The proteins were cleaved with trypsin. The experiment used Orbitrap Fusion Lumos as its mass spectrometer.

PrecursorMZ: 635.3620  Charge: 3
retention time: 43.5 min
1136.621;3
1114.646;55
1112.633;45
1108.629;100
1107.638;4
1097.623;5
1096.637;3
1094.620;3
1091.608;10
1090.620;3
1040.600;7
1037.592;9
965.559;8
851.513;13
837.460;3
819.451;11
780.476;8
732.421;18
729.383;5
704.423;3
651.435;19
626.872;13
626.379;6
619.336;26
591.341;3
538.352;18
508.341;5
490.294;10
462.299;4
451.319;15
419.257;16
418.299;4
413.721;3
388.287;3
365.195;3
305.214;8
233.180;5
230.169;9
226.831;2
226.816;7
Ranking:
- [+304.2071]-THGQ[+0.9840]PATPSTIGK[+304.2071] (confidence 0.45)
- something else (confidence 0.55)
Observed mass: 1903.064 Da
Matched peaks:
1136.621;3 "n/a"
1114.646;55 "n/a"
1112.633;45 "n/a"
1108.629;100 "n/a"
1107.638;4 "n/a"
1097.623;5 "n/a"
1096.637;3 "n/a"
1094.620;3 "n/a"
1091.608;10 "n/a"
1090.620;3 "n/a"
1040.600;7 "n/a"
1037.592;9 "n/a"
965.559;8 "n/a"
851.513;13 "n/a"
837.460;3 "n/a"
819.451;11 "n/a"
780.476;8 "n/a"
732.421;18 "n/a"
729.383;5 "b4"
704.423;3 "n/a"
651.435;19 "n/a"
626.872;13 "n/a"
626.379;6 "n/a"
619.336;26 "n/a"
591.341;3 "n/a"
538.352;18 "n/a"
508.341;5 "y2"
490.294;10 "n/a"
462.299;4 "n/a"
451.319;15 "y1"
419.257;16 "n/a"
418.299;4 "n/a"
413.721;3 "b5++"
388.287;3 "n/a"
365.195;3 "b4++"
305.214;8 "whole tag"
233.180;5 "n/a"
230.169;9 "n/a"
226.831;2 "n/a"
226.816;7 "n/a"